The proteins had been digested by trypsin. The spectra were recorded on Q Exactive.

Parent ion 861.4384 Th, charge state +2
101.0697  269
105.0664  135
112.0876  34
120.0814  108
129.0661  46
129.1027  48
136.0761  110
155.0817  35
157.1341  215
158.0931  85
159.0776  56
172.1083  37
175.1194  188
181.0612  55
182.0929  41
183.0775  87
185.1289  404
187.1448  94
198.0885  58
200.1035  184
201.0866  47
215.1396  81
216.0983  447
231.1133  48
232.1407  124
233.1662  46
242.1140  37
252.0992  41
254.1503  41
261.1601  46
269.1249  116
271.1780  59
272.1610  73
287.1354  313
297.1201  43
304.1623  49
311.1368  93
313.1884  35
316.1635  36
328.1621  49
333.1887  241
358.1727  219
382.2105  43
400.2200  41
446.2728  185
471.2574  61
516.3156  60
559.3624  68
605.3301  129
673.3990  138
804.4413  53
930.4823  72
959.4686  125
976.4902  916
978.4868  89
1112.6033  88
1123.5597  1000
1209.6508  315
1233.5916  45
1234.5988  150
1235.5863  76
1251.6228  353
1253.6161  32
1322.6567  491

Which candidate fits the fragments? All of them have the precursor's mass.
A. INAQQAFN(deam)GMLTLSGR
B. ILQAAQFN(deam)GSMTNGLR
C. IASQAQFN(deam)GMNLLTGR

Candidate C: IASQAQFN(deam)GMNLLTGR.

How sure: very likely
Assignments:
| m/z | ion |
|---|---|
| 175.1194 | y1 |
| 232.1407 | y2 |
| 333.1887 | y3 |
| 446.2728 | y4 |
| 559.3624 | y5 |
| 673.3990 | y6 |
| 804.4413 | y7 |
| 976.4902 | y9 |
| 1123.5597 | y10 |
| 1251.6228 | y11 |
| 1322.6567 | y12 |
| 185.1289 | b2 |
| 272.1610 | b3 |
| 400.2200 | b4 |
| 471.2574 | b5 |
| 158.0931 | y1-NH3 |
| 316.1635 | y3-NH3 |
| 959.4686 | y9-NH3 |
| 1234.5988 | y11-NH3 |
| 254.1503 | b3-H2O |
| 382.2105 | b4-H2O |
| 157.1341 | a2 |
| 159.0776 | int. AS |
| 172.1083 | int. QA-CO |
| 187.1448 | int. LT-CO |
| 198.0885 | int. SQ-H2O |
| 200.1035 | int. QA |
| 215.1396 | int. LT |
| 216.0983 | int. SQ |
| 269.1249 | int. ASQ-H2O |
| 287.1354 | int. ASQ |
| 328.1621 | int. QAQ |
| 358.1727 | int. ASQA |
| 101.0697 | Q immonium |
| 112.0876 | R-NH3 immonium |
| 120.0814 | F immonium |